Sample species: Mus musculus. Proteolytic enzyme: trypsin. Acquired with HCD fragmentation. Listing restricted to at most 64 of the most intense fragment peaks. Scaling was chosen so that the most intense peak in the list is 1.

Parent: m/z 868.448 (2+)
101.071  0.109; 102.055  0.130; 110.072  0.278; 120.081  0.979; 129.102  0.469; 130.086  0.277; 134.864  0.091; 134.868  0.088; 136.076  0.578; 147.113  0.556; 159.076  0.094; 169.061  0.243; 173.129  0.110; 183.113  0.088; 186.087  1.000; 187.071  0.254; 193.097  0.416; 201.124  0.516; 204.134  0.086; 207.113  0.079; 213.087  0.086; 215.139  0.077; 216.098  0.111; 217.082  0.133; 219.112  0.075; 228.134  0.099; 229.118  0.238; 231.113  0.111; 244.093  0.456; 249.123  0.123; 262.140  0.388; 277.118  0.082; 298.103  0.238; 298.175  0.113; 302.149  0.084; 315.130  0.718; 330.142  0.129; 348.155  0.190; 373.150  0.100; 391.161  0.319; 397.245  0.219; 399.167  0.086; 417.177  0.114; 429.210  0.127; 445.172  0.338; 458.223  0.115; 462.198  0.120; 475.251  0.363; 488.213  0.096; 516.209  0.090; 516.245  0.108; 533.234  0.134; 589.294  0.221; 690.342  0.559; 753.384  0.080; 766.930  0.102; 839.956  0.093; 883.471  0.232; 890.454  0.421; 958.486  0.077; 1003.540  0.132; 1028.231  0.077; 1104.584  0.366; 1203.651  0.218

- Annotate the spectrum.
  147.113 y1 +K | 262.140 y2 +D | 475.251 y4 +NV | 589.294 y5 +N | 690.342 y6 +T | 890.454 y8 +TV | 1003.540 y9 +L | 1104.584 y10 +T | 1203.651 y11 +V | 186.087 b2 +AN | 315.130 b3 +E | 462.198 b4 +F | 533.234 b5 +A | 129.102 y1-H2O | 130.086 y1-NH3 | 458.223 y4-NH3 | 169.061 b2-NH3 | 298.103 b3-NH3 | 445.172 b4-NH3 | 516.209 b5-NH3 | 173.129 int. VT-CO | 183.113 int. VT-H2O | 201.124 int. VT | 215.139 int. TL | 216.098 int. TN | 219.112 int. FA | 244.093 int. NE | 249.123 int. EF-CO | 277.118 int. EF | 330.142 int. TNN | 348.155 int. EFA | 373.150 int. NEF-H2O | 391.161 int. NEF | 429.210 int. VTNN | 102.055 E immonium | 120.081 F immonium

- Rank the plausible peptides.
  ANEFAVTLTVTNNVDK
Confidence in the match: confident

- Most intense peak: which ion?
  The annotation at m/z 186.087 is b2, which stands for the first 2 residues (AN), charge 1+.

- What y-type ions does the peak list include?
  y1, y2, y4, y5, y6, y8, y9, y10 and y11.